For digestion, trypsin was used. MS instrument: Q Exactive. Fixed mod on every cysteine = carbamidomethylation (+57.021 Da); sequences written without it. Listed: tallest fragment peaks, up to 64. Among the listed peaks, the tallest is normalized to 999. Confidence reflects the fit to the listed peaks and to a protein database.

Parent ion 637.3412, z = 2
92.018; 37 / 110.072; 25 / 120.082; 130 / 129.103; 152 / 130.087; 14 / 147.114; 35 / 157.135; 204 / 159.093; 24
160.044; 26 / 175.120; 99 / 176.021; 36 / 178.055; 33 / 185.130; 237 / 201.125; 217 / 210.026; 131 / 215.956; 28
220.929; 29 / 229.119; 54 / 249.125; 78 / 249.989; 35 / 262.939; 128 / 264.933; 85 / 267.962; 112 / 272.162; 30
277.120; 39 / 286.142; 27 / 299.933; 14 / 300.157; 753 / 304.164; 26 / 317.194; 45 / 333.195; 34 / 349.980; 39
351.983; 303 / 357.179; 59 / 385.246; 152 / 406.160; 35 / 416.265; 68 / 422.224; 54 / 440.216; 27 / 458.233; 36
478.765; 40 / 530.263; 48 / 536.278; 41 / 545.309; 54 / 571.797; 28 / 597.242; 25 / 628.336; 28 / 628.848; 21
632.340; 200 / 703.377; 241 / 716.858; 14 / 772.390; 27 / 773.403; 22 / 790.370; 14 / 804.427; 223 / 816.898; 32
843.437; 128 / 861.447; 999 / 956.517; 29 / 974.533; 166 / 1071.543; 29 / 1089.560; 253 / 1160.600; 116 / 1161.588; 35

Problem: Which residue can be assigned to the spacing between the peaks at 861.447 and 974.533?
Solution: Gap 113.086: leucine or isoleucine (L/I), residue mass 113.084.

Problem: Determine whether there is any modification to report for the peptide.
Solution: No modification to report.

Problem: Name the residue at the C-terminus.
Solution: R, arginine.

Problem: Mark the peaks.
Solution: y1 +R 175.120, y3 +AA 317.194, y4 +V 416.265, y5 +E 545.309, y6 +S 632.340, y7 +A 703.377, y8 +T 804.427, y9 +G 861.447, y10 +I 974.533, y11 +D 1089.560, y12 +A 1160.600, b2 +IA 185.130, b3 +D 300.157, y9-H2O 843.437, y9-H2O++ 422.224, y10-H2O 956.517, y10-H2O++ 478.765, y11-H2O 1071.543, y11-H2O++ 536.278, y12-H2O++ 571.797, a2 157.135, a3 272.162, precursor-H2O++ 628.336, int(DI-CO) 201.125, int(DI) 229.119, int(DIG) 286.142, int(ADIG) 357.179

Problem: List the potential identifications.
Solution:
* IADIGTASEVAAR [0.99]

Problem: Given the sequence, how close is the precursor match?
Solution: Theoretical m/z 637.3410; mass error +0.4 ppm.

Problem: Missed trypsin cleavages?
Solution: Zero.

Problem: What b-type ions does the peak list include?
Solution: b2 and b3.

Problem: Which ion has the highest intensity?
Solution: The peak at m/z 861.447 is y9: the last 9 residues (GTASEVAAR), charge 1+.